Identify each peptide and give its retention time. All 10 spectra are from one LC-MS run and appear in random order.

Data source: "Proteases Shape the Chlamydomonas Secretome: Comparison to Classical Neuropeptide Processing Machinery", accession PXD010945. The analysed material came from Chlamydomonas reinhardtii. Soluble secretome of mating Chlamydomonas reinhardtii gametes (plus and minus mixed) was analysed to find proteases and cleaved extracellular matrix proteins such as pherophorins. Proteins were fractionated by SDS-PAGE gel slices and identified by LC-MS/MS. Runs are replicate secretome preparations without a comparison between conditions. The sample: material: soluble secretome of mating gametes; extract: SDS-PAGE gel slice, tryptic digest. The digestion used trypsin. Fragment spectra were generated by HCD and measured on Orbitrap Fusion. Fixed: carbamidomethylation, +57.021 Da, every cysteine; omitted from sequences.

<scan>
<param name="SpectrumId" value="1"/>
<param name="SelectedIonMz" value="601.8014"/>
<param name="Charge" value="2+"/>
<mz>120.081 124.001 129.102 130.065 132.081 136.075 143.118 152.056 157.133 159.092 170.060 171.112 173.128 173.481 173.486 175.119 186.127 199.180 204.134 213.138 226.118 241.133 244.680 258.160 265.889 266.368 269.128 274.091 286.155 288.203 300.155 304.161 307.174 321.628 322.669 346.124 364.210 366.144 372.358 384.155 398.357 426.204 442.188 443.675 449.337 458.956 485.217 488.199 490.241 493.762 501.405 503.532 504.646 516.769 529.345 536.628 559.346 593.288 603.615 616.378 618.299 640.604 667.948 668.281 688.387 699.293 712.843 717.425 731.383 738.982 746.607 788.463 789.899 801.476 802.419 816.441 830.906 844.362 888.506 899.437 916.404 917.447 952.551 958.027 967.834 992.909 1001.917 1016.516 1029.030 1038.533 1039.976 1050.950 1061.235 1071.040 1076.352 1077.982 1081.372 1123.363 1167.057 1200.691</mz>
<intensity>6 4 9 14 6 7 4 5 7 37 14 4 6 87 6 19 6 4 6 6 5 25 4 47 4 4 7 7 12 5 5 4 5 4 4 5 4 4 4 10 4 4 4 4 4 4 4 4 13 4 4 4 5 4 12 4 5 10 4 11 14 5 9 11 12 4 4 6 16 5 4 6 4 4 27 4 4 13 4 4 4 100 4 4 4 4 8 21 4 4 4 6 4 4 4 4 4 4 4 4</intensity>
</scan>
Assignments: 159.092: imm(W); 175.119: y1; 258.160: a2; 286.155: b2; 300.155: internal-DAL; 304.161: y2; 490.241: y3; 593.288: p-NH3++; 618.299: y4; 731.383: y5; 802.419: y6; 899.437: b7; 917.447: y7; 1016.516: y8
Likeliest peptide: WVDALQWER
Estimated confidence: 99%
Eluted at 91.3 min

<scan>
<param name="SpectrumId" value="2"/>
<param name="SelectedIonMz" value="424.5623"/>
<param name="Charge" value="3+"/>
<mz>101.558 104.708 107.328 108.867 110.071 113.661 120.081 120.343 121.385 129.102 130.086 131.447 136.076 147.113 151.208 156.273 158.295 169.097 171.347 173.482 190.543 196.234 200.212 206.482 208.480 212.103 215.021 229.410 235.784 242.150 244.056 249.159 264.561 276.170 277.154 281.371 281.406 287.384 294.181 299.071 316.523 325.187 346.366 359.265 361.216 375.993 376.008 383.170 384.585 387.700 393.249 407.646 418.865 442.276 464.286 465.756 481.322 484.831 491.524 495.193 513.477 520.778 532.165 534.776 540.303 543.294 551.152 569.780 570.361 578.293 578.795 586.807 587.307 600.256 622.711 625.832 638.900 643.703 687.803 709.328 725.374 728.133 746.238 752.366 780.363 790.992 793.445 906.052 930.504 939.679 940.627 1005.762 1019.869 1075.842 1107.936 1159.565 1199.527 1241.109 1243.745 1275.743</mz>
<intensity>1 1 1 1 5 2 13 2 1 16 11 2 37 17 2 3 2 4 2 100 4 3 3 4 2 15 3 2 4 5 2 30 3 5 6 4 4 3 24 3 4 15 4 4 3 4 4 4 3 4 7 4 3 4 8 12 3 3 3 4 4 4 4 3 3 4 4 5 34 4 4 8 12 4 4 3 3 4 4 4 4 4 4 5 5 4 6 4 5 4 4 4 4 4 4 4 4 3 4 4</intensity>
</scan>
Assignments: 110.071: imm(H); 120.081: imm(F); 129.102: y1-H2O; 130.086: y1-NH3; 147.113: y1; 276.170: y2-H2O; 277.154: y2-NH3; 294.181: y2; 393.249: y3; 464.286: y4; 465.756: y8++; 520.778: y9-H2O++; 578.293: y10-NH3++; 578.795: y10-NH3++ isotope; 586.807: y10++; 793.445: y7; 930.504: y8
Likeliest peptide: VNQHDTLAVFK
Estimated confidence: 99%
Eluted at 60.0 min

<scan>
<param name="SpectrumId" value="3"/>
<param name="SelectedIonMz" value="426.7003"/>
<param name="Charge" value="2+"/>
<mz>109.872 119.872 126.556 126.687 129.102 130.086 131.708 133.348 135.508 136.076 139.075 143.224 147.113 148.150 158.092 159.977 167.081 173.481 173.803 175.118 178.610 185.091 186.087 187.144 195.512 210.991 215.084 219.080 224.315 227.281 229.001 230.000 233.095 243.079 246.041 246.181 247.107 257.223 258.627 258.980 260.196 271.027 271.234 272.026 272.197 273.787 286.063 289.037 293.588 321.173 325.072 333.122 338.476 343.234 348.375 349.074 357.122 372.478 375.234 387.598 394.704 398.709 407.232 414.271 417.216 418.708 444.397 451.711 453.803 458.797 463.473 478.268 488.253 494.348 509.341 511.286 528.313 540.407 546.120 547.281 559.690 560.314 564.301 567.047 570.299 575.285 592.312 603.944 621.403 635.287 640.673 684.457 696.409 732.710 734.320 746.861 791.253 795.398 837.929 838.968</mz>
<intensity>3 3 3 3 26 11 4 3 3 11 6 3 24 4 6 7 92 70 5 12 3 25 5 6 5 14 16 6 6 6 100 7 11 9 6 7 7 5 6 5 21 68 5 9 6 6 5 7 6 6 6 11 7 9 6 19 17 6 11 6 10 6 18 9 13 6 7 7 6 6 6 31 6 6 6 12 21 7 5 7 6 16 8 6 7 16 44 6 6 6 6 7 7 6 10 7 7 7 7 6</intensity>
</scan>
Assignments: 129.102: y1-H2O; 130.086: y1-NH3; 147.113: y1; 233.095: a2; 243.079: b2-H2O; 260.196: y2; 343.234: y3-CH4SO; 357.122: b3-H2O; 394.704: p-CH4SO++; 407.232: y3; 414.271: y4-CH4SO; 478.268: y4; 528.313: y5-CH4SO; 575.285: y5-NH3; 592.312: y5
Likeliest peptide: EMNAM(ox)IK
Estimated confidence: 99%
Eluted at 26.5 min

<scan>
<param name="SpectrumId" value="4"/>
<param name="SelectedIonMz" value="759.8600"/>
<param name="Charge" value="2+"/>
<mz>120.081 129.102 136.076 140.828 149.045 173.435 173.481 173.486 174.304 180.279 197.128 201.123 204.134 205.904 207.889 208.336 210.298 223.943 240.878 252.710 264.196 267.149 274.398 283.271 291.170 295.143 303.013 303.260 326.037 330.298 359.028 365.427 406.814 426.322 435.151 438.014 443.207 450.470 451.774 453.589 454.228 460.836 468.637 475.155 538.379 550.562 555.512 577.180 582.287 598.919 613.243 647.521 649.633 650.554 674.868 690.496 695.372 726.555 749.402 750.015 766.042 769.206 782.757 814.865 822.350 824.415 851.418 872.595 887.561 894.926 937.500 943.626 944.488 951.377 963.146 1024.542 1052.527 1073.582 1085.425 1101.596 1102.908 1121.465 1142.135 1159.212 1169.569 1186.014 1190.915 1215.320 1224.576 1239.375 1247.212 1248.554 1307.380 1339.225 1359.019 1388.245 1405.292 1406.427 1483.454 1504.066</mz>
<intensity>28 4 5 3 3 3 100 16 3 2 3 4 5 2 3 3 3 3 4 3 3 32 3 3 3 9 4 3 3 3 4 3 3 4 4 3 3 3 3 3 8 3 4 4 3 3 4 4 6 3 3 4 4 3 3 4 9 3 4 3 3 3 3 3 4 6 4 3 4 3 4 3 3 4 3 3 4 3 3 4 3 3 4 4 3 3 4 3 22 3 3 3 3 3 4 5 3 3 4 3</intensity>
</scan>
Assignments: 120.081: imm(F); 129.102: y1-H2O; 136.076: imm(Y); 204.134: y2; 267.149: a2; 295.143: b2; 435.151: internal-FGDD; 454.228: y4; 582.287: y5; 695.372: y6; 824.415: y7; 937.500: y8; 1052.527: y9; 1224.576: y11
Likeliest peptide: FFGDDLELQSYGK
Estimated confidence: 99%
Eluted at 93.4 min

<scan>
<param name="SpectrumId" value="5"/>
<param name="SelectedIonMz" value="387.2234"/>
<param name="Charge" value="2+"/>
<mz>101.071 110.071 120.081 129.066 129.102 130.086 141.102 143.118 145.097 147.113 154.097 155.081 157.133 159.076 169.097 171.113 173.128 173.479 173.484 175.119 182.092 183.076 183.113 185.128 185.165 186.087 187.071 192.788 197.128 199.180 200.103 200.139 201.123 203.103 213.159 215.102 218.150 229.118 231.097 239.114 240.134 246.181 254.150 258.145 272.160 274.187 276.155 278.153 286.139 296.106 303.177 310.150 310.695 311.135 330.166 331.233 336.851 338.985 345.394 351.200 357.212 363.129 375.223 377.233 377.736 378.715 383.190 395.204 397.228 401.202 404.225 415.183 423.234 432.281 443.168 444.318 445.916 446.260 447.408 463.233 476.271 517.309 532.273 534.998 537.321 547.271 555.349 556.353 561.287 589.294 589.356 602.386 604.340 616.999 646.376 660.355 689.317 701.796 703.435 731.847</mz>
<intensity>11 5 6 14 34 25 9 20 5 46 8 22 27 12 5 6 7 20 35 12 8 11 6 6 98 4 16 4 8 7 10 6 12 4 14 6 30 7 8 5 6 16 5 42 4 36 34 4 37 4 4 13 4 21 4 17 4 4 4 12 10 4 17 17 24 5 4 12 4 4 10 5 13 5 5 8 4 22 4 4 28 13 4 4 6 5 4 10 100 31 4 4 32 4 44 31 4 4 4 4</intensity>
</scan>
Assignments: 129.102: y1-H2O; 130.086: y1-NH3; 147.113: y1; 185.165: a2; 213.159: b2; 258.145: y2-H2O; 276.155: y2; 286.139: internal-VDA; 357.212: y3-H2O; 375.223: y3; 415.183: internal-DAVE; 446.260: y4; 561.287: y5; 660.355: y6
Likeliest peptide: LVDAVEK
Estimated confidence: 99%
Eluted at 28.8 min

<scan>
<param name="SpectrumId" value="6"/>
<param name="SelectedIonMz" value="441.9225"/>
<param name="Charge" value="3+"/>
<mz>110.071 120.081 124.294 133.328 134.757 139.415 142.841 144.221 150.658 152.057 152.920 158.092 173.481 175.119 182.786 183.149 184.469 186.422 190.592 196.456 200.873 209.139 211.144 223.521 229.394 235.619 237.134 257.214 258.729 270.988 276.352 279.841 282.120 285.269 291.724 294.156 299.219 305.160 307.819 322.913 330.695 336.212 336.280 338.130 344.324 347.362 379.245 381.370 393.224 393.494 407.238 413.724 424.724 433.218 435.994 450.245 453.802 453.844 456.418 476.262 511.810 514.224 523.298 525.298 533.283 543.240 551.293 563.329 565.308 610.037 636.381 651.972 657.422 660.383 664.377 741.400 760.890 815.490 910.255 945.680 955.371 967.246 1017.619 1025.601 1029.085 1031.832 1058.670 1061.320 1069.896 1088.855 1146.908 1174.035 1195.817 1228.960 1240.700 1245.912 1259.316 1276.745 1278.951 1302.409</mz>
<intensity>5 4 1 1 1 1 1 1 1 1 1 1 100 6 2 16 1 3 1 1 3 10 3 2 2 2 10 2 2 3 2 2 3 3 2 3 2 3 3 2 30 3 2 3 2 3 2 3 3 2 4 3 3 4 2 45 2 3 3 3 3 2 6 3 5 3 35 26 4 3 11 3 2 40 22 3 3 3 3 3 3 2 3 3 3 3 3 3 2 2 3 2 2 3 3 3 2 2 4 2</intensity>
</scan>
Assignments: 110.071: imm(H); 120.081: imm(F); 158.092: y1-NH3; 175.119: y1; 183.149: internal-LP-CO; 209.139: a2; 211.144: internal-LP; 237.134: b2; 294.156: b3; 305.160: y2-NH3; 330.695: y6++; 379.245: a4; 393.224: y3; 407.238: b4; 433.218: y4-NH3; 450.245: y4; 476.262: b5-H2O; 523.298: a6; 533.283: b6-H2O; 551.293: b6; 563.329: y5; 636.381: a7; 660.383: y6; 664.377: b7
Likeliest peptide: HVGISGLPLGAFR
Estimated confidence: 99%
Eluted at 93.3 min

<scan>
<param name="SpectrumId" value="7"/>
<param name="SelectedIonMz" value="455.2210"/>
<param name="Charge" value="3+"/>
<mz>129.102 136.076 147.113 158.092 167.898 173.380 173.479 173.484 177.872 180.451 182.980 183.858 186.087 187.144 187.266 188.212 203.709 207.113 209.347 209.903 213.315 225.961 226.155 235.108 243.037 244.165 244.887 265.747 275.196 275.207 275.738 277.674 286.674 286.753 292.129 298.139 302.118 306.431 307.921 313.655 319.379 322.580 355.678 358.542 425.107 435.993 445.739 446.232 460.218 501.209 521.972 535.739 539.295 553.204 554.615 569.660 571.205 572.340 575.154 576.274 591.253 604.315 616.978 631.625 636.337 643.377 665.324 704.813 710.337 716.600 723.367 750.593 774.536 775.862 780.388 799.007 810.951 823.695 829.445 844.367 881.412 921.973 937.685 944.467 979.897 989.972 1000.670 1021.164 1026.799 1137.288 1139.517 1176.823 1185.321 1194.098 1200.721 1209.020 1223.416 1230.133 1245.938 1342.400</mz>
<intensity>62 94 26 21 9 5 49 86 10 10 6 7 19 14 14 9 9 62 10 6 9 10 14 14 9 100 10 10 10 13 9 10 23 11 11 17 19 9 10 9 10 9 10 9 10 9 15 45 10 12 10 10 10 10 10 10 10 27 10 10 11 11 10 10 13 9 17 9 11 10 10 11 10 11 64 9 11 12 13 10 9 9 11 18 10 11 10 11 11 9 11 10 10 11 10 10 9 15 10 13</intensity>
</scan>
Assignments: 129.102: y1-H2O; 136.076: imm(Y); 147.113: y1; 207.113: a2; 235.108: b2; 275.207: y2; 286.674: y5++; 572.340: y5; 643.377: y6; 829.445: y8; 944.467: y9
Likeliest peptide: AYNADADAPAEKK
Estimated confidence: 99%
Eluted at 20.4 min

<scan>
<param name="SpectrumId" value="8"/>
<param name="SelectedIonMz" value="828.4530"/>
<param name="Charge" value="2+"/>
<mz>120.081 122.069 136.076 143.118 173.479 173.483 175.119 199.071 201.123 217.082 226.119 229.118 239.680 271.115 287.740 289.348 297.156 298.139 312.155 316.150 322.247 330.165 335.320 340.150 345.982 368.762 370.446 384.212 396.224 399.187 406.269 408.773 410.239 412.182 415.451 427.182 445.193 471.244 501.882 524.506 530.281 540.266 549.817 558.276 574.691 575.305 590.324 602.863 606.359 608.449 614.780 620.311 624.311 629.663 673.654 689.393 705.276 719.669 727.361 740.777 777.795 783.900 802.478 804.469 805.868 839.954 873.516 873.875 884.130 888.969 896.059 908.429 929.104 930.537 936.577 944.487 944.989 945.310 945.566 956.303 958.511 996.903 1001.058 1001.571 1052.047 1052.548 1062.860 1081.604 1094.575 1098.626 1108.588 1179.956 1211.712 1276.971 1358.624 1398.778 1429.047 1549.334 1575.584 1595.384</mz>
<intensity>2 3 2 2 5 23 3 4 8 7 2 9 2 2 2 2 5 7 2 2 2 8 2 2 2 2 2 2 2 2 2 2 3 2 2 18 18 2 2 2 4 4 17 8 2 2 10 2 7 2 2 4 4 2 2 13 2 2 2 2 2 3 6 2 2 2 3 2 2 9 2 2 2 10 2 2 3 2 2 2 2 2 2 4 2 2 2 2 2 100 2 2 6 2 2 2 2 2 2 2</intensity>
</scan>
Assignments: 175.119: y1; 199.071: internal-SE-H2O; 201.123: a2; 217.082: internal-SE; 226.119: internal-PAG; 229.118: b2; 297.156: internal-PAGA; 298.139: b3-H2O; 312.155: internal-LSE-H2O; 316.150: b3; 330.165: internal-LSE; 410.239: internal-PAGAI; 427.182: b4-H2O; 445.193: b4; 530.281: a5; 540.266: b5-H2O; 549.817: y12++; 558.276: b5; 590.324: y6; 606.359: y13++; 689.393: y7; 802.478: y8; 873.516: y9; 930.537: y10; 1001.571: y11; 1081.604: y12-NH3; 1098.626: y12; 1211.712: y13
Likeliest peptide: DLSELPAGAIVGSASLR
Estimated confidence: 99%
Eluted at 101.1 min

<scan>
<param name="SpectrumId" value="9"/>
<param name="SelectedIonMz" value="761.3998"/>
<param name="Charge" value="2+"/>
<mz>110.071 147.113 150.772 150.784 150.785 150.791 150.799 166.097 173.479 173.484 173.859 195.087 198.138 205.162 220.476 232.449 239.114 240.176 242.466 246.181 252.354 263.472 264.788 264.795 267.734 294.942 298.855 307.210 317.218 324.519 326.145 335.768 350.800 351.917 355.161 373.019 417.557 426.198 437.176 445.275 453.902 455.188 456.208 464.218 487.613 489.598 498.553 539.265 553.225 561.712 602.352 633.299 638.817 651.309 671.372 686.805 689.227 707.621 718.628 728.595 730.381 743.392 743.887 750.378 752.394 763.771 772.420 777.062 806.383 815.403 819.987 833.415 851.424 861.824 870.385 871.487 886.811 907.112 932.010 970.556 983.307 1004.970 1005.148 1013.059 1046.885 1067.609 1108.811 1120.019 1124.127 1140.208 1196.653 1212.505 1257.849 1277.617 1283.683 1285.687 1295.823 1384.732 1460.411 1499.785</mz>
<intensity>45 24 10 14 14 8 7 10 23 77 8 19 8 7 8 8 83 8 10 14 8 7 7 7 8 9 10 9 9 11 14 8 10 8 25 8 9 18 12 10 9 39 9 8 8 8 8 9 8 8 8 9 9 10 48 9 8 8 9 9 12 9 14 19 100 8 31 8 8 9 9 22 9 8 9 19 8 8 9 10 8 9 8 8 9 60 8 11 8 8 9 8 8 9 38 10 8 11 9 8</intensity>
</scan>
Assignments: 110.071: imm(H); 147.113: y1; 239.114: b2; 246.181: y2; 317.218: y3; 326.145: b3; 355.161: internal-PEQ; 426.198: internal-PEQA; 437.176: b4-H2O; 445.275: y4; 455.188: b4; 456.208: internal-TPEQ; 539.265: b10++; 633.299: b6-H2O; 638.817: b12++; 651.309: b6; 671.372: y6; 750.378: b7; 752.394: p-H2O++; 772.420: y7; 833.415: b8-H2O; 851.424: b8; 871.487: y8; 970.556: y9; 1067.609: y10; 1196.653: y11; 1283.683: y12; 1384.732: y13
Likeliest peptide: HTSEPVVTPEQAVK
Estimated confidence: 99%
Eluted at 43.8 min

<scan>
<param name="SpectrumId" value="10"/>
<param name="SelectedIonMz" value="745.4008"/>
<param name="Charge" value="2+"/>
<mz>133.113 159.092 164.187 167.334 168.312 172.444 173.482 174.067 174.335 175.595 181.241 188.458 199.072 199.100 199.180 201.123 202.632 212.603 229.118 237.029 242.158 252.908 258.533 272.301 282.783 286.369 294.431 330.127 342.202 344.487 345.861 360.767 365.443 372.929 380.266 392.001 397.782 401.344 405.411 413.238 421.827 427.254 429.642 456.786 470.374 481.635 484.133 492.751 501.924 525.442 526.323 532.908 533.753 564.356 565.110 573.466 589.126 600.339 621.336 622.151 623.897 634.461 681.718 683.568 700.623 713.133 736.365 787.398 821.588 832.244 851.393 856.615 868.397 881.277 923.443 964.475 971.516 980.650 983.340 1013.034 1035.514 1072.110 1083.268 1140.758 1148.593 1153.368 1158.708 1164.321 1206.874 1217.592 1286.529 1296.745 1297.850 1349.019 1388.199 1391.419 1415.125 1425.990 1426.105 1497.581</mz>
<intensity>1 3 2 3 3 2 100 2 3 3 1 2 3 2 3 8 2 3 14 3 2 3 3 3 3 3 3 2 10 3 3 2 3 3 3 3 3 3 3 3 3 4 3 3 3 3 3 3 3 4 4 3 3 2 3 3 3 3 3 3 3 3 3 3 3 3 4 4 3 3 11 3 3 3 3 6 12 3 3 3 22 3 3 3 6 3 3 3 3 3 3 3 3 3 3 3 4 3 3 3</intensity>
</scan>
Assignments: 201.123: a2; 229.118: b2; 342.202: b3; 526.323: b5; 621.336: y5; 736.365: y6; 787.398: y7-CH4SO; 851.393: y7; 964.475: y8; 971.516: y9-CH4SO; 1035.514: y9; 1148.593: y10
Likeliest peptide: VELIAIDDSM(ox)LVR
Estimated confidence: 99%
Eluted at 97.3 min